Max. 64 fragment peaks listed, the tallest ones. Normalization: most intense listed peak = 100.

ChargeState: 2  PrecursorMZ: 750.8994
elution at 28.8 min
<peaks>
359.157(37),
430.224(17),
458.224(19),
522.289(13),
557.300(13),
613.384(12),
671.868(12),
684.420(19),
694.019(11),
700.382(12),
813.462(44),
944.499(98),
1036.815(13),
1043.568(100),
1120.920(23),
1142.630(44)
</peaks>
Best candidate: TGAEVVMEAVNKPR
Conf.: confident
Elemental formula: C63H109N19O21S
Share of listed intensity explained: 87%
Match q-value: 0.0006
Measured neutral mass: 1499.784 Da
Order taken from the database: A3-E4, V10-R14
Peaks accounted for:
<peaks>
359.157(37) b4+,
430.224(17) none,
458.224(19) b5+,
522.289(13) y9++,
557.300(13) b6+,
613.384(12) y5+,
671.868(12) y12++,
684.420(19) y6+,
694.019(11) none,
700.382(12) y13++,
813.462(44) y7+,
944.499(98) y8+,
1036.815(13) none,
1043.568(100) y9+,
1120.920(23) none,
1142.630(44) y10+
</peaks>

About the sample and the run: The material is from Arabidopsis thaliana. Proteolysis was carried out with trypsin. MS used: Q Exactive.